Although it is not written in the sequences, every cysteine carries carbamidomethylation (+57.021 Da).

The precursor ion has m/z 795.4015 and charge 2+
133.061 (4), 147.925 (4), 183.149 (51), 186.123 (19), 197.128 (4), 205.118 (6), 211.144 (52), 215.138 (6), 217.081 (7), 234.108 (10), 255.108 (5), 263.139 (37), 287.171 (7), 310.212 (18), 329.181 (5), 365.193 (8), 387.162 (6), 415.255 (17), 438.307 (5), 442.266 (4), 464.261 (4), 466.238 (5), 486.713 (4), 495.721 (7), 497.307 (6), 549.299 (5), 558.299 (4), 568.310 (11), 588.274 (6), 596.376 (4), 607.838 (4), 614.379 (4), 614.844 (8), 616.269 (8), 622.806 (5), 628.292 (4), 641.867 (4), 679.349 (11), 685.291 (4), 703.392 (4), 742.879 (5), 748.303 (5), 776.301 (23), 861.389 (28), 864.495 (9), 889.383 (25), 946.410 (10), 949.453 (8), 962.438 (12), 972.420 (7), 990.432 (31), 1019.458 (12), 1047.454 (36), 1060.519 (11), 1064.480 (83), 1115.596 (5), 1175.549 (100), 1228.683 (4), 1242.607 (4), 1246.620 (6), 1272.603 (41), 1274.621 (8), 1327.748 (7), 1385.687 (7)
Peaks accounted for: 205.12 [y2 +VS] | 415.26 [y4 +PI] | 387.16 [b3 +DRD] | 616.27 [b6 +ASA] | 776.30 [b7 +C] | 889.38 [b8 +I] | 990.43 [b9 +T] | 495.72 [b9^2+] | 1047.45 [b10 +G] | 1175.55 [b11 +K] | 588.27 [b11^2+] | 1272.60 [b12 +P] | 1385.69 [b13 +I] | 742.88 [b14^2+ +V] | 255.11 [b2-NH3] | 972.42 [b9-H2O] | 486.71 [b9-H2O^2+] | 628.29 [b12-NH3^2+] | 748.30 [a7] | 861.39 [a8] | 962.44 [a9] | 1019.46 [a10] | 287.17 [TGK internal] | 310.21 [PIV internal] | 438.31 [KPIV internal]
Candidate: DRDASACITGKPIVS (99%)
Chemical formula: C65H112N20O24S | Calculated monoisotopic mass: 1588.7879 Da | Precursor mass error: +0.3 ppm | Backbone bonds with an ion: 10 of 14 | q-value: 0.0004 | Protein: Glutamate dehydrogenase (gdh-1, Q23621) | Measured neutral mass: 1588.788 Da

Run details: Sample from Caenorhabditis elegans. Sample conditions: strain: syp-4::ha(ie29); gfp::cosa-1(meIs8); genotype: HA-tagged SYP-4, GFP-tagged COSA-1; material: meiotic nuclei from germline; time: young adult (48 hours after L1); medium: peptone-enriched nematode growth medium with E. coli OP50; treatment: bait: anti-HA antibody (SYP-4::HA); extract: anti-HA immunoprecipitation, in-gel digestion. Proteolytic enzyme: chymotrypsin.